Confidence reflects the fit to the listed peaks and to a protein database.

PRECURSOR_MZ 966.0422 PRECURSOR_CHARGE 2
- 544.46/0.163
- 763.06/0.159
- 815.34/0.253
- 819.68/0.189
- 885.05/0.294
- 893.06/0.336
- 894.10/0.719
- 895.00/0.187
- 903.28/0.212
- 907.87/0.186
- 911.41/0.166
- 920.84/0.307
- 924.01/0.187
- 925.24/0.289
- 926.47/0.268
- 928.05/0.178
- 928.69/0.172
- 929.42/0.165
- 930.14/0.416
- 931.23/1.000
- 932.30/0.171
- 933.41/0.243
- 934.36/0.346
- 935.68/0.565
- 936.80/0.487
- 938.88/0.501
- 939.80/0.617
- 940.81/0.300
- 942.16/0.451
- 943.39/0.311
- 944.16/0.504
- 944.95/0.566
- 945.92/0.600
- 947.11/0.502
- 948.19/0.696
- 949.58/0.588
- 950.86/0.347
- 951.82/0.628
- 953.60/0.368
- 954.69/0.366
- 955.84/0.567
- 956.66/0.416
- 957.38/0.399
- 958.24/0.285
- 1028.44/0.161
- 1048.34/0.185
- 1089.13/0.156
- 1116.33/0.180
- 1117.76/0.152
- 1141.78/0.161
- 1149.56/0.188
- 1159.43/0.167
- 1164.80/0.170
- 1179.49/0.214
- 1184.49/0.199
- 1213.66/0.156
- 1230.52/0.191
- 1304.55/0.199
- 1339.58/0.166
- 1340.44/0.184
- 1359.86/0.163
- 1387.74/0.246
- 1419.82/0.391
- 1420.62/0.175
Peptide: GVNLKDYLNVTAVHLFK 90%
PTMs: none; Precursor error: +1.1 ppm; Matched intensity: 12%; Protein: Coagulation factor XIII A chain (F13a1, Q8BH61); Taxon: Mus musculus; Observed mass: 1930.070 Da
Peak labels: y4+ = 544.46; b14++ = 763.06; y7+ = 815.34; b15++ = 819.68; parent-H2O++ = 957.38; y9+ = 1028.44; y10+ = 1141.78; y11+ = 1304.55; b13+ = 1387.74; y12+ = 1419.82; y12+ 13C = 1420.62

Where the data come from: Sample origin: Mus musculus. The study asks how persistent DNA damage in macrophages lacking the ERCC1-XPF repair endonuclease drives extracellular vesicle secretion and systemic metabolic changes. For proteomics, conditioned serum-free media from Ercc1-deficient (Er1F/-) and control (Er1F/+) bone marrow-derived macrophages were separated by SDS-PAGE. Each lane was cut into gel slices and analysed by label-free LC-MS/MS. Sample details: run type: fraction series; material: bone marrow-derived macrophage conditioned medium; medium: serum-free medium; time: 24 hours culture; extract: SDS-PAGE gel slices, in-gel trypsin digest. For digestion, trypsin was used. Source instrument: LTQ Orbitrap. The fragment scans are low resolution (about ±0.5 m/z).